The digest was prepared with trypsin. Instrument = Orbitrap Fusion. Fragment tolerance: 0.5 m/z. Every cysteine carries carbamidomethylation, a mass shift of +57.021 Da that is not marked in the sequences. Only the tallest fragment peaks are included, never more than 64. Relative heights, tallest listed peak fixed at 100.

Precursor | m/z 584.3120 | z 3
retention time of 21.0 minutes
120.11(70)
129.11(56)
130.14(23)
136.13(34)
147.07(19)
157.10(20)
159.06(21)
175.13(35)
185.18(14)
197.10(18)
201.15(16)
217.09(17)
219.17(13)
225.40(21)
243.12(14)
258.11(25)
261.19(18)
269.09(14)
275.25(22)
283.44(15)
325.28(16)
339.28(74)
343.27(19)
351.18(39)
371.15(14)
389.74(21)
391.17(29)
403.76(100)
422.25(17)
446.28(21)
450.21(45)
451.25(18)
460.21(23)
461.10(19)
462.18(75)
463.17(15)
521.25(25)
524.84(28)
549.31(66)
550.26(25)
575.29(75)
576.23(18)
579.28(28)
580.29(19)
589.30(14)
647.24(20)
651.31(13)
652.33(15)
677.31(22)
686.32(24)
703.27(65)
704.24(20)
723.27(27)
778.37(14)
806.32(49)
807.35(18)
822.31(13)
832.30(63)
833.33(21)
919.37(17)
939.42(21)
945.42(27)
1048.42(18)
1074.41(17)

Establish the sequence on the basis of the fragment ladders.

At charge 3+, a precursor m/z of 584.3120 gives a neutral mass of 1749.914 Da.

For the y series, read from the C-terminus and start from water plus a proton (19.018):
y1 175.13: +156.11 = R
y3 391.17: +216.04 = tentatively D + T, or E + S, order unknown
y4 462.18: +71.01 = A
y5 575.29: +113.11 = L/I
y6 703.27: +127.98 = K/Q
y7 832.30: +129.03 = E
y8 945.42: +113.12 = L/I
y9 1074.41: +128.99 = E
The whole peptide (MH+) lies 676.51 above the last y ion, matching a stretch of undetermined residues

Beginning at a proton (1.007), read the b ions from the N-terminus:
b? 351.18: +350.17 = a stretch of undetermined residues
b? 450.21: +99.03 = V
b? 549.31: +99.10 = V
b? 677.31: +128.00 = K/Q
b? 806.32: +129.01 = E
b? 919.37: +113.05 = L/I
b? 1048.42: +129.05 = E

That gives {350.17}VV(K/Q)ELE(K/Q)LA{216.04}R; these steps do not settle the rest. L stands for leucine or isoleucine, which have the same mass.

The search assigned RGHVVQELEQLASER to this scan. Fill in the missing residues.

RGH weighs 350.181, for the gap of 350.17.
SE weighs 216.075, for the gap of 216.04.
Total: 1749.912 Da calculated, 1749.914 Da from the precursor.

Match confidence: 99%
Matched peaks:
129.11 a1
157.10 y1-H2O
175.13 y1
197.10 b2-NH3
275.25 b5 2+
339.28 b6 2+
351.18 b3
391.17 y3
403.76 b7 2+
422.25 a4
450.21 b4
451.25 b4 iso1
460.21 b8 2+
462.18 y4
463.17 y4 iso1
521.25 a5
524.84 b9 2+
549.31 b5
550.26 b5 iso1
575.29 y5
576.23 y5 iso1
589.30 b10 2+
651.31 y11 2+
677.31 b6
686.32 y6-NH3
703.27 y6
704.24 y6 iso1
806.32 b7
807.35 b7 iso1
832.30 y7
833.33 y7 iso1
919.37 b8
945.42 y8
1048.42 b9
1074.41 y9